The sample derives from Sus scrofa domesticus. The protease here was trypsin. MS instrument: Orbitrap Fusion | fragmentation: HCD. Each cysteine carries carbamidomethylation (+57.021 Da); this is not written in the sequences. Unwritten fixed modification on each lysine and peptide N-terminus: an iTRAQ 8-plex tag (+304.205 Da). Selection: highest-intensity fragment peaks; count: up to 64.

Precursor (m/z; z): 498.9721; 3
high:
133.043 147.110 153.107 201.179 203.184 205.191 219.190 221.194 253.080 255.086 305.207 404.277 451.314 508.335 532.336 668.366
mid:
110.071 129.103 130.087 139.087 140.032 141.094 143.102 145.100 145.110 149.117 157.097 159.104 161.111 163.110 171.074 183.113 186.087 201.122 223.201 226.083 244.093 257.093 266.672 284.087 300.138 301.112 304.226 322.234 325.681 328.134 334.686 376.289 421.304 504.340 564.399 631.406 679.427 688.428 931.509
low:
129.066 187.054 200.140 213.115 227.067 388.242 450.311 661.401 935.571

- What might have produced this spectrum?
  VQVGQDLK
Probability: 99%

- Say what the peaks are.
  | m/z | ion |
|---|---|
| 301.112 | internal GQD |
| 376.289 | a1 |
| 404.277 | b1 |
| 451.314 | y1 |
| 504.340 | a2 |
| 532.336 | b2 |
| 564.399 | y2 |
| 631.406 | b3 |
| 679.427 | y3 |
| 688.428 | b4 |
| 931.509 | b6 |

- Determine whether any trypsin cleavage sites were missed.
  None.

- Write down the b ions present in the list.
  b1, b2, b3, b4 and b6.

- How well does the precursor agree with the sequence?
  Expected m/z 498.9748; deviation -5.5 ppm.